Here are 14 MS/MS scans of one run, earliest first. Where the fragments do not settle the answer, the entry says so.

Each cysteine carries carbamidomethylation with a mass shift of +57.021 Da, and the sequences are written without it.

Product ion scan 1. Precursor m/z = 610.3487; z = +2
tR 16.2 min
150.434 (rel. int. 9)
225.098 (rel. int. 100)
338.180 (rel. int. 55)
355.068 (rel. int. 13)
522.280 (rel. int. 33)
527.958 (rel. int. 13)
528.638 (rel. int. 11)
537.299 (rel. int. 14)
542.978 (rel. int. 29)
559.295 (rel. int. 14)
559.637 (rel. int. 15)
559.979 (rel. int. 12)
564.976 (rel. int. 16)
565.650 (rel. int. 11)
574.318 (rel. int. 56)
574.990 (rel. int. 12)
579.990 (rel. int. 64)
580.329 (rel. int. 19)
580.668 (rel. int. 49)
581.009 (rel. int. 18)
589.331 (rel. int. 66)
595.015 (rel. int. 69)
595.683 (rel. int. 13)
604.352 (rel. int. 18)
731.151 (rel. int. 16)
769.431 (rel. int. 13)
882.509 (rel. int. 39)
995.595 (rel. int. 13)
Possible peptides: {"SHILTHAK[GG]AK": "85%"}
Identified fragments: y(6) at 769.43, y(7) at 882.51, y(8) at 995.60, b(2) at 225.10, b(3) at 338.18, b(9)(2+) at 537.30, internal-HAK[GG]A at 522.28

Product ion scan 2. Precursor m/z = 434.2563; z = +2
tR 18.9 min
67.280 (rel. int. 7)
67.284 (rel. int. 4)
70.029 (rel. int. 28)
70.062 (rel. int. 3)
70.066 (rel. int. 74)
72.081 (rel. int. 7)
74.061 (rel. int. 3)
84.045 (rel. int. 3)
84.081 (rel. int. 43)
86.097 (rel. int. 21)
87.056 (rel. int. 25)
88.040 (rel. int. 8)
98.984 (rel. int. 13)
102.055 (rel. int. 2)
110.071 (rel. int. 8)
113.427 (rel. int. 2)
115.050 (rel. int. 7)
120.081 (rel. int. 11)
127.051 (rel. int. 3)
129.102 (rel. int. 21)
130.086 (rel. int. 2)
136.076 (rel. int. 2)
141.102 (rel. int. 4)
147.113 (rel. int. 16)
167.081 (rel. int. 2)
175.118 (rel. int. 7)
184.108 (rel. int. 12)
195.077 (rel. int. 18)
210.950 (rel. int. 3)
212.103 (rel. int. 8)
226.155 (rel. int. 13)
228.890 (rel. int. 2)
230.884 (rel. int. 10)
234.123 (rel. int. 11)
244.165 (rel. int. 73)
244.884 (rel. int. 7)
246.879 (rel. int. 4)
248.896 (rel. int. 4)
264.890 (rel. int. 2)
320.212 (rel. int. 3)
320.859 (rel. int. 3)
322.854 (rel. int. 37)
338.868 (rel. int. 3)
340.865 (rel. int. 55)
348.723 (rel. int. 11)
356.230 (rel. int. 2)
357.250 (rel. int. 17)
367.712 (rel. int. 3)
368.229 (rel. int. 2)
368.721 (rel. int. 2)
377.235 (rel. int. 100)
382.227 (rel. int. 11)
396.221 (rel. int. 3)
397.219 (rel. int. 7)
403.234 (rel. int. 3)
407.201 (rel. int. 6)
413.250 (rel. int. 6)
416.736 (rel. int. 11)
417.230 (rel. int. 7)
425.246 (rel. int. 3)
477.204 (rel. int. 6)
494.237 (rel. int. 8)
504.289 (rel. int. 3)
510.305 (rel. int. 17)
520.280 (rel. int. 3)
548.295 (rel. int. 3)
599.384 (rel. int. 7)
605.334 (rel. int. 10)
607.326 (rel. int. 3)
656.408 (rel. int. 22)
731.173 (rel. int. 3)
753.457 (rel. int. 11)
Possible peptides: {"NPGK[GG]IPK": "99%"}
Identified fragments: y(1) at 147.11, y(2) at 244.17, y(3) at 357.25, y(4) at 599.38, y(5) at 656.41, y(6) at 753.46, y(6)(2+) at 377.24, b(2) at 212.10, y(1)-H2O at 129.10, y(1)-NH3 at 130.09, y(2)-H2O at 226.16, y(6)-NH3(2+) at 368.72, b(2)-NH3 at 195.08, b(4)-NH3 at 494.24, a(1) at 87.06, a(2) at 184.11, parent-H2O(2+) at 425.25, internal-K[GG]I at 356.23, internal-PGK[GG] at 397.22, internal-GK[GG]I at 413.25, internal-PGK[GG]I at 510.31, Imm-P at 70.07, Imm-K-NH3 at 84.08, Imm-L/I at 86.10

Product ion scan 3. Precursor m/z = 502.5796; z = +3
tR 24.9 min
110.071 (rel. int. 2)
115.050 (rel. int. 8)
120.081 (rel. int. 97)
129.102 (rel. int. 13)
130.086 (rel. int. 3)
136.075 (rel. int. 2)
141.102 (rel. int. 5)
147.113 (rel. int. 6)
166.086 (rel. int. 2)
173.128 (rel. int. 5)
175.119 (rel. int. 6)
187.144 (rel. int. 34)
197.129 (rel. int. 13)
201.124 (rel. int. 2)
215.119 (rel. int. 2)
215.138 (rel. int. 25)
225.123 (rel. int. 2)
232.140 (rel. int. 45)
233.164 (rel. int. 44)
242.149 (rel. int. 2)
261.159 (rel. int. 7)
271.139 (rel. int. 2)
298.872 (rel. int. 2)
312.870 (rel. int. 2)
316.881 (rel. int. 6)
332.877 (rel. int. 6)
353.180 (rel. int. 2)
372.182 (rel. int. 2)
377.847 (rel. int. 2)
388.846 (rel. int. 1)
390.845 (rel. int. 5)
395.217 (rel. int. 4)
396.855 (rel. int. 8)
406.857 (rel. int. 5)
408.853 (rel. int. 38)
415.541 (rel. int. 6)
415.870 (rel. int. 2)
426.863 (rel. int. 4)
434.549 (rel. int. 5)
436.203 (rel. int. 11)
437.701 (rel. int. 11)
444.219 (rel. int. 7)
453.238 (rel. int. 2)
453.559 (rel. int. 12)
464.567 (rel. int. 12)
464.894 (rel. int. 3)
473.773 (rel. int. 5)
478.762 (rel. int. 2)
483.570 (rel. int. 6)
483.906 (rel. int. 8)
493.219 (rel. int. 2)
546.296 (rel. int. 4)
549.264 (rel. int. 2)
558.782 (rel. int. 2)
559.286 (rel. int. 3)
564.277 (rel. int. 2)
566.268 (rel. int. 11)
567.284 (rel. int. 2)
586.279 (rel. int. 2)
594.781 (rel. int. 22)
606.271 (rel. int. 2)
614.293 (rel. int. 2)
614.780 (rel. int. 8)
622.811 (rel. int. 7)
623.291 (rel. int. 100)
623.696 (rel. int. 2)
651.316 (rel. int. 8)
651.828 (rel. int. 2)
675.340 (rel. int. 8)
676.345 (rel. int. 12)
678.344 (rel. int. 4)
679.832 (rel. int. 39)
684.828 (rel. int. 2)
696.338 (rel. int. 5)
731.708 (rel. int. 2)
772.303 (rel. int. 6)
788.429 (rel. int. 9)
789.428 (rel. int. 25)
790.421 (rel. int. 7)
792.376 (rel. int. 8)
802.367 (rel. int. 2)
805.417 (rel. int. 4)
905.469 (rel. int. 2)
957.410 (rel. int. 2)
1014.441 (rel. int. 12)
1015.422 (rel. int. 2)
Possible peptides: {"FLK[GG]ENCRPDGR": "90%"}
Identified fragments: y(1) at 175.12, y(2) at 232.14, y(4) at 444.22, y(7)(2+) at 437.70, y(9)(2+) at 623.29, y(10)(2+) at 679.83, y(10)(3+) at 453.56, b(2) at 261.16, y(8)-H2O(2+) at 493.22, y(9)-NH3(2+) at 614.78, a(2) at 233.16, Imm-F at 120.08

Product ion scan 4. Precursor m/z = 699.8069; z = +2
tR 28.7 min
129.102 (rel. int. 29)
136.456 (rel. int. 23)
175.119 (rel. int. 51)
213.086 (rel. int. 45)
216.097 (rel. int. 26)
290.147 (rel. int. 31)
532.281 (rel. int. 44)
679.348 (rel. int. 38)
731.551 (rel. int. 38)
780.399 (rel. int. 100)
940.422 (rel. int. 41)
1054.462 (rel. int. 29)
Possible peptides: {"[Acetyl]-STNNCTFK[GG]DR": "99%"}
Identified fragments: y(1) at 175.12, y(2) at 290.15, y(3) at 532.28, y(4) at 679.35, y(5) at 780.40, y(6) at 940.42, y(7) at 1054.46, b(2)-H2O at 213.09, internal-TN at 216.10

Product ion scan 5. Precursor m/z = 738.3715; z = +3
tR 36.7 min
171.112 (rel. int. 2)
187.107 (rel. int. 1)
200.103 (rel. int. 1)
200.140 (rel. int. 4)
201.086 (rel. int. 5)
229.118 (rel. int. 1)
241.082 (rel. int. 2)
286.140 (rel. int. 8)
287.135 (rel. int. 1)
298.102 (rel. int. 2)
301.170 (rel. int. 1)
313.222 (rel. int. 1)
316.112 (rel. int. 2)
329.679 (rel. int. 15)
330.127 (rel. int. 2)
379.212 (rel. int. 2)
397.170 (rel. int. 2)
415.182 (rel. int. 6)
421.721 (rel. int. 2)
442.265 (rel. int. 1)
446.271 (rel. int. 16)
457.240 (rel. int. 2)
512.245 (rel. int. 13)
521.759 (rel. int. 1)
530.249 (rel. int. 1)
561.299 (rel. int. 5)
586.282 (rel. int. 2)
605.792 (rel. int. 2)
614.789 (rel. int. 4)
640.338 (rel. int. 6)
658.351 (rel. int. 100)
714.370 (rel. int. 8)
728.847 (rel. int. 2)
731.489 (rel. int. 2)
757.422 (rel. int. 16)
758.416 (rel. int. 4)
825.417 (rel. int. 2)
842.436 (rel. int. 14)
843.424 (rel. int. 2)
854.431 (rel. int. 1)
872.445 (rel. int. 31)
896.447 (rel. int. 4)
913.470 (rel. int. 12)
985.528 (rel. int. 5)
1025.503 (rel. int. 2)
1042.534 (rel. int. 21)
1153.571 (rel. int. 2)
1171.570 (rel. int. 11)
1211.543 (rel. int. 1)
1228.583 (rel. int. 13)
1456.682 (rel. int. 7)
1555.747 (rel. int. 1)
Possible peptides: {"AKLENSAQAEEGLDVPDGK[GG]K": "99%"}
Identified fragments: y(3) at 446.27, y(4) at 561.30, y(5) at 658.35, y(5)(2+) at 329.68, y(6) at 757.42, y(6)(2+) at 379.21, y(7) at 872.45, y(8) at 985.53, b(2) at 200.14, b(3) at 313.22, b(4) at 442.27, b(7) at 714.37, b(8) at 842.44, b(8)(2+) at 421.72, b(9) at 913.47, b(9)(2+) at 457.24, b(10)(2+) at 521.76, b(11) at 1171.57, b(11)(2+) at 586.28, b(12) at 1228.58, b(12)(2+) at 614.79, b(14) at 1456.68, b(14)(2+) at 728.85, b(15) at 1555.75, y(5)-H2O at 640.34, y(7)-H2O at 854.43, b(8)-NH3 at 825.42, b(9)-NH3 at 896.45, b(12)-NH3 at 1211.54, b(12)-H2O(2+) at 605.79, internal-GL at 171.11, internal-AQ at 200.10, internal-AE at 201.09, internal-LD at 229.12, internal-GLD at 286.14, internal-SAQ at 287.14, internal-EEG-H2O at 298.10, internal-EEG at 316.11, internal-AEE at 330.13, internal-EGLD at 415.18, internal-PDGK[GG] at 512.25

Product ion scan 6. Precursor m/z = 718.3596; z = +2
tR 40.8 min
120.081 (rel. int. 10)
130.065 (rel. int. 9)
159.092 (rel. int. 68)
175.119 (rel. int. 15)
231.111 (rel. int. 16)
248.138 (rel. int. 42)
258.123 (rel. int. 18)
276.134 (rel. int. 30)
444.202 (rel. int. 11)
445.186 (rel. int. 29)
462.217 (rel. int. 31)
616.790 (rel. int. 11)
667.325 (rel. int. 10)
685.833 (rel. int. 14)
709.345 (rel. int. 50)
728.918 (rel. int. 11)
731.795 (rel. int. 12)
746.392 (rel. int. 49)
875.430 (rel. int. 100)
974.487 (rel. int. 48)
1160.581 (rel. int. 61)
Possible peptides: {"QFWVESNQK[GG]R": "99%"}
Identified fragments: y(1) at 175.12, y(5) at 746.39, y(6) at 875.43, y(7) at 974.49, y(8) at 1160.58, b(2) at 276.13, b(3) at 462.22, b(2)-H2O at 258.12, b(3)-H2O at 444.20, b(3)-NH3 at 445.19, a(2) at 248.14, parent-H2O(2+) at 709.35, Imm-F at 120.08, Imm-W at 159.09

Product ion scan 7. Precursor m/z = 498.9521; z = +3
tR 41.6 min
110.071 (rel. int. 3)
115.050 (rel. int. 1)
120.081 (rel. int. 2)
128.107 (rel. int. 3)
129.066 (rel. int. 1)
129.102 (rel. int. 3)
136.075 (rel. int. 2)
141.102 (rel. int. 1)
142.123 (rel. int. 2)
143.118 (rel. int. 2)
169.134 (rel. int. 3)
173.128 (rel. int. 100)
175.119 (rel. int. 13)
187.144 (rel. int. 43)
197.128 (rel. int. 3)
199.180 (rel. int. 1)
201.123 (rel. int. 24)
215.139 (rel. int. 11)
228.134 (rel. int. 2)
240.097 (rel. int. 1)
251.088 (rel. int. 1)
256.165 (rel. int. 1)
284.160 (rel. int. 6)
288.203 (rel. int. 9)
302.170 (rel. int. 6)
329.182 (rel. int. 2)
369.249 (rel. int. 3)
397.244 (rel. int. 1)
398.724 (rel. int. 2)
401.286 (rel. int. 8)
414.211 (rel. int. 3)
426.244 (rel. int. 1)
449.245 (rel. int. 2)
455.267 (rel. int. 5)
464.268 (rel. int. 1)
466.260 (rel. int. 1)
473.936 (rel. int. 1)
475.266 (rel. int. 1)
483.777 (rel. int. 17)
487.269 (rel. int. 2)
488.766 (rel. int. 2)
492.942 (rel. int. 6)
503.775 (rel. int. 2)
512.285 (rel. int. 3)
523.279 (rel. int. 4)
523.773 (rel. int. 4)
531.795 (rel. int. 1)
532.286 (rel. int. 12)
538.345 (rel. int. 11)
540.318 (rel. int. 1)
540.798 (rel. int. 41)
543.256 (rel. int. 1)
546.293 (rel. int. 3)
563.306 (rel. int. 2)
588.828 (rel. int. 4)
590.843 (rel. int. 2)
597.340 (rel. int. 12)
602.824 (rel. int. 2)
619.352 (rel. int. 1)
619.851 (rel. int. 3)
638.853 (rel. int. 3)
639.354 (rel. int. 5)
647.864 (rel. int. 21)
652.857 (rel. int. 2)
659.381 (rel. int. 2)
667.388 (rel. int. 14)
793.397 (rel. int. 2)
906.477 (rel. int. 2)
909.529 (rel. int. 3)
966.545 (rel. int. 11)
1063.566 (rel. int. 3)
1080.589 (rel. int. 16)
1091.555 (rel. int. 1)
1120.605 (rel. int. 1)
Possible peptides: {"SLTINGK[GG]EHLLR": "99%"}
Identified fragments: y(1) at 175.12, y(2) at 288.20, y(3) at 401.29, y(4) at 538.35, y(5) at 667.39, y(6) at 909.53, y(6)(2+) at 455.27, y(7) at 966.55, y(7)(2+) at 483.78, y(8) at 1080.59, y(8)(2+) at 540.80, y(9)(2+) at 597.34, y(10)(2+) at 647.86, b(2) at 201.12, b(3) at 302.17, y(7)-NH3(2+) at 475.27, y(8)-NH3 at 1063.57, y(8)-H2O(2+) at 531.80, y(8)-NH3(2+) at 532.29, y(9)-NH3(2+) at 588.83, y(10)-H2O(2+) at 638.85, y(10)-NH3(2+) at 639.35, b(3)-H2O at 284.16, b(4)-H2O at 397.24, a(2) at 173.13, parent-H2O(3+) at 492.94, internal-LT-CO at 187.14, internal-LT-H2O at 197.13, internal-LT at 215.14, internal-IN at 228.13, internal-TIN at 329.18, internal-NGK[GG] at 414.21, Imm-H at 110.07

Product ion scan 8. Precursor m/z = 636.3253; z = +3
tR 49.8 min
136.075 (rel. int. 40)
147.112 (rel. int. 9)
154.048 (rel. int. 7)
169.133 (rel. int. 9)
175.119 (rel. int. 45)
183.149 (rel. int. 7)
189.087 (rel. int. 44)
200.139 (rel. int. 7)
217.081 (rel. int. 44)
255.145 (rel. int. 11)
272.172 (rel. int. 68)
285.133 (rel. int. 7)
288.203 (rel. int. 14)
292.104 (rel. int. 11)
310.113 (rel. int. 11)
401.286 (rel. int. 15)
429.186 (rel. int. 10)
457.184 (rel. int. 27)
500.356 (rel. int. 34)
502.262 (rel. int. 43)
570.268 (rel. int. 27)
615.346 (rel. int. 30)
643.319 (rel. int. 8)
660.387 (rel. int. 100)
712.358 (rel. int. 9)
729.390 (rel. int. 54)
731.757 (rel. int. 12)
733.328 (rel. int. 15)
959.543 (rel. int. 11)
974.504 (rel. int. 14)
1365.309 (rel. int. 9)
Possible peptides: {"GDHFLYTNGK[GG]CVILR": "99%"}
Identified fragments: y(1) at 175.12, y(2) at 288.20, y(3) at 401.29, y(4) at 500.36, y(5) at 660.39, y(7) at 959.54, b(3) at 310.11, b(4) at 457.18, b(5) at 570.27, b(6) at 733.33, b(3)-H2O at 292.10, a(4) at 429.19, internal-HF at 285.13, Imm-Y at 136.08

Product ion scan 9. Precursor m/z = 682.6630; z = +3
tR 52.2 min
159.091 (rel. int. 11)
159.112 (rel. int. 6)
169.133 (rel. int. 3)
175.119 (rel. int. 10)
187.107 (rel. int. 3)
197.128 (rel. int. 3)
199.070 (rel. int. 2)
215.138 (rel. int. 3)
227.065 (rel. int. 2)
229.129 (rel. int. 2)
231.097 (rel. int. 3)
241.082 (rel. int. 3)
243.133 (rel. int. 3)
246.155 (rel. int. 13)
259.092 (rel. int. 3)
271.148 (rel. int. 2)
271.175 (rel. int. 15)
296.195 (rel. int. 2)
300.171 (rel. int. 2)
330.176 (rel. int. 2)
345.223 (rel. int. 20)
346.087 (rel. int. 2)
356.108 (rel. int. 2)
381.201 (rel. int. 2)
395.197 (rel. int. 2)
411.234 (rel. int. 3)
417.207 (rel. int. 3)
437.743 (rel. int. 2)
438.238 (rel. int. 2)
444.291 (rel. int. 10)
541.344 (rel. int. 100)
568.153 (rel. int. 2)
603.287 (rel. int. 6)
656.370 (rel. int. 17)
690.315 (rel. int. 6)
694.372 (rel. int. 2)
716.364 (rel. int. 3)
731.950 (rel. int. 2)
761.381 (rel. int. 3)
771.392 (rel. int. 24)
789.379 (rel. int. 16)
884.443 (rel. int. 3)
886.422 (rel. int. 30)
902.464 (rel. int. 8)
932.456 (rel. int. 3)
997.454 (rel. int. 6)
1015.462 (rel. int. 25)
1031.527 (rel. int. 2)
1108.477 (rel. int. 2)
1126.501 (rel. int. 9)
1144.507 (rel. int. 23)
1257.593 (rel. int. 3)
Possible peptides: {"VSK[GG]SSWLEEDDDPVVAR": "99%"}
Identified fragments: y(1) at 175.12, y(2) at 246.16, y(3) at 345.22, y(4) at 444.29, y(5) at 541.34, y(5)(2+) at 271.18, y(6) at 656.37, y(7) at 771.39, y(8) at 886.42, y(9) at 1015.46, y(10) at 1144.51, y(11) at 1257.59, b(2) at 187.11, b(6) at 789.38, b(6)(2+) at 395.20, b(7) at 902.46, y(2)-NH3 at 229.13, y(9)-H2O at 997.45, y(10)-H2O at 1126.50, b(3)-H2O at 411.23, a(2) at 159.11, internal-PV-CO at 169.13, internal-PV at 197.13, internal-LE-CO at 215.14, internal-EE-CO at 231.10, internal-EE-H2O at 241.08, internal-LE at 243.13, internal-EE at 259.09, internal-PVV at 296.20, internal-WL at 300.17, internal-SK[GG] at 330.18, internal-DDD at 346.09, internal-SK[GG]S at 417.21, internal-K[GG]SSW at 603.29, Imm-W at 159.09

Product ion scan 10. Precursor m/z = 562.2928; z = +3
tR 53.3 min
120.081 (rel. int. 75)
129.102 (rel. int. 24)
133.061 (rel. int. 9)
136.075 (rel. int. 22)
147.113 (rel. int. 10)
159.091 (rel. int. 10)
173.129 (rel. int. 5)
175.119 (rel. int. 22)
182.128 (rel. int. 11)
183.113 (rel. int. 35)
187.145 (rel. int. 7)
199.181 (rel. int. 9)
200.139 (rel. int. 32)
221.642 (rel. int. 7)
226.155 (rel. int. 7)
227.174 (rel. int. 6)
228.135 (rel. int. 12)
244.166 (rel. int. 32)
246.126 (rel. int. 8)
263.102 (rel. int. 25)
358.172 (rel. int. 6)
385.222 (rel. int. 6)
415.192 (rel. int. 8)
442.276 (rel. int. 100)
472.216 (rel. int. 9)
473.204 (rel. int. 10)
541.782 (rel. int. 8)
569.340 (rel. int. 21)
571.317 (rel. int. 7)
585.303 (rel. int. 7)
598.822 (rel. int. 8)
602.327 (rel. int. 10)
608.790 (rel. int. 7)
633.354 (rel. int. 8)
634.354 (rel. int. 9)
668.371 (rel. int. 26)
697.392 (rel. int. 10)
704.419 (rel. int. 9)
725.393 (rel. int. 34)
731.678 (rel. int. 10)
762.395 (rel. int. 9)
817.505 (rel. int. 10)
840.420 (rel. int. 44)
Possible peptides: {"QVFDLK[GG]DGPEPGLR": "99%"}
Identified fragments: y(1) at 175.12, y(4) at 442.28, y(4)(2+) at 221.64, y(5) at 571.32, y(6) at 668.37, y(7) at 725.39, y(8) at 840.42, y(9)(2+) at 541.78, b(2) at 228.14, b(3)-NH3 at 358.17, b(4)-H2O at 472.22, b(4)-NH3 at 473.20, b(5)-H2O at 585.30, a(2) at 200.14, internal-FD at 263.10, internal-K[GG]DG at 415.19, Imm-F at 120.08

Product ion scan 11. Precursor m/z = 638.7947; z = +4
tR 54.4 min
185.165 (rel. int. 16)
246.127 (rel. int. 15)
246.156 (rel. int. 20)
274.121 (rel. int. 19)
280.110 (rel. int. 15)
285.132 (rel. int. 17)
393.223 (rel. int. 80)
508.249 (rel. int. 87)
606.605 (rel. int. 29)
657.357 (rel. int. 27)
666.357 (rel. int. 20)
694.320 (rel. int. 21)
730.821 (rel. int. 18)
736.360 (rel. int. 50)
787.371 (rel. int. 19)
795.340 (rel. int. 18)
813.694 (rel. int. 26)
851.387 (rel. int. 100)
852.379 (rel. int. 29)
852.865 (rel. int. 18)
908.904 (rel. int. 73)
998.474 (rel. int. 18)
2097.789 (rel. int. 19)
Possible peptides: {"LCFHKESNK[GG]EWQDVEDFAR": "60%", "LCFHK[GG]ESNKEWQDVEDFAR": "40%"}
Identified fragments, taking the likeliest candidate: y(2) at 246.16, y(3) at 393.22, y(4) at 508.25, y(6) at 736.36, y(7) at 851.39, y(18)(3+) at 813.69, b(2) at 274.12, b(10)(2+) at 694.32, b(13)(2+) at 908.90, a(2) at 246.13, internal-FH at 285.13

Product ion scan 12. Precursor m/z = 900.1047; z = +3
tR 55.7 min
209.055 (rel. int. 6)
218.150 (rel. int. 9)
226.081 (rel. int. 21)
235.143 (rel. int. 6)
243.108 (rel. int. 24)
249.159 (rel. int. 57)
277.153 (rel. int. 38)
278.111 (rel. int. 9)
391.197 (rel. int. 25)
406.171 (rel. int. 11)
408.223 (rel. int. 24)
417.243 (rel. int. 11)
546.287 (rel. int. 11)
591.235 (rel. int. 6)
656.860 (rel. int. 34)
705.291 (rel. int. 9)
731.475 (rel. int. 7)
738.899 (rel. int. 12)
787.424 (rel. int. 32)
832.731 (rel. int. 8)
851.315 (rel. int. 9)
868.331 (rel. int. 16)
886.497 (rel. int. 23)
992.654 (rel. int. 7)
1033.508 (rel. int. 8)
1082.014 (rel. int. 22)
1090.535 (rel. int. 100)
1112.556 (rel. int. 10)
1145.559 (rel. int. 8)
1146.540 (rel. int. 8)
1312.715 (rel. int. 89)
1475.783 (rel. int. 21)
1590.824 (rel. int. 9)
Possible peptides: {"IYNQPSENYNYPSK[GG]VLQEAQAK": "90%"}
Identified fragments: y(2) at 218.15, y(4) at 417.24, y(5) at 546.29, y(7) at 787.42, y(8) at 886.50, y(11) at 1312.72, y(11)(2+) at 656.86, y(12) at 1475.78, y(18)(2+) at 1090.54, b(2) at 277.15, b(3) at 391.20, y(17)-NH3(2+) at 1033.51, y(18)-NH3(2+) at 1082.01, y(19)-H2O(2+) at 1145.56, a(2) at 249.16, internal-NQ at 243.11, internal-YN at 278.11, internal-YNQ at 406.17, internal-PSENY at 591.24

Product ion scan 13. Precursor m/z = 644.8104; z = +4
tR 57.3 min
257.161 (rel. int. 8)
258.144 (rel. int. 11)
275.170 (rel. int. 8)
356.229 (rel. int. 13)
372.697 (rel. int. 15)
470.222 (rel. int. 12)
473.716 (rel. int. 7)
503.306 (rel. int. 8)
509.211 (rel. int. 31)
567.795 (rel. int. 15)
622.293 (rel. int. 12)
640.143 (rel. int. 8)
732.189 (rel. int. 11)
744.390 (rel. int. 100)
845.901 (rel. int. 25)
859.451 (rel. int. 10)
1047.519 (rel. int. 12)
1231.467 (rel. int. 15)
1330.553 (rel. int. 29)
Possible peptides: {"HEQNIDCGGGYVK[GG]LFPSGLDQK": "90%"}
Identified fragments: y(2) at 275.17, y(7) at 744.39, y(7)(2+) at 372.70, b(4) at 509.21, b(5) at 622.29, b(11) at 1231.47, b(12) at 1330.55, y(2)-H2O at 257.16, y(2)-NH3 at 258.14, internal-K[GG]L at 356.23, internal-PSGLD at 470.22

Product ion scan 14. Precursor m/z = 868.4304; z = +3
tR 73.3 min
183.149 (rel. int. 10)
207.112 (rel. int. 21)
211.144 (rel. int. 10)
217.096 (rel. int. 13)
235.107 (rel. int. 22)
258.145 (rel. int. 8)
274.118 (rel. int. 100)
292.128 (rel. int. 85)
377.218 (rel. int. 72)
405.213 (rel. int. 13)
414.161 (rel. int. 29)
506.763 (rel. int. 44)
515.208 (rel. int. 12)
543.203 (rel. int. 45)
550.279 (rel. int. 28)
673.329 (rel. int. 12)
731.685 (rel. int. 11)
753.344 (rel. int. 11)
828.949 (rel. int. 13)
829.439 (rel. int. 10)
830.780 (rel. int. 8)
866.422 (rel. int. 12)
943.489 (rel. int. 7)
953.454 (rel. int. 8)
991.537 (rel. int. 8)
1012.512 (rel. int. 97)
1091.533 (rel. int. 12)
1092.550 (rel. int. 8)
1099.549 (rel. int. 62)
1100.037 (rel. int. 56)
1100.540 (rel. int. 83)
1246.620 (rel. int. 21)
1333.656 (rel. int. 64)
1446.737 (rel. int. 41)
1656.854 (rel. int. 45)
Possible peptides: {"FSGLPSNDEPILSFSPK[GG]TYSFR": "90%"}
Identified fragments: y(5) at 673.33, y(7) at 1012.51, y(7)(2+) at 506.76, y(8) at 1099.55, y(8)(2+) at 550.28, y(9) at 1246.62, y(10) at 1333.66, y(11) at 1446.74, y(18)(2+) at 1100.04, b(2) at 235.11, b(3) at 292.13, b(4) at 405.21, y(18)-NH3(2+) at 1091.53, b(2)-H2O at 217.10, b(3)-H2O at 274.12, a(2) at 207.11, a(4) at 377.22, internal-LP-CO at 183.15, internal-LP at 211.14, internal-SGL at 258.15, internal-PSND at 414.16, internal-PSNDE at 543.20, y(18)(2+) iso1 at 1100.54

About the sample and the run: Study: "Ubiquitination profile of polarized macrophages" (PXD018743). Sample: Mus musculus. Sample details: material: macrophages; treatment: vehicle (PBS); extract: K-ε-GG ubiquitin remnant peptide enrichment. Protein digestion was performed with trypsin. Acquisition: HCD on Q Exactive.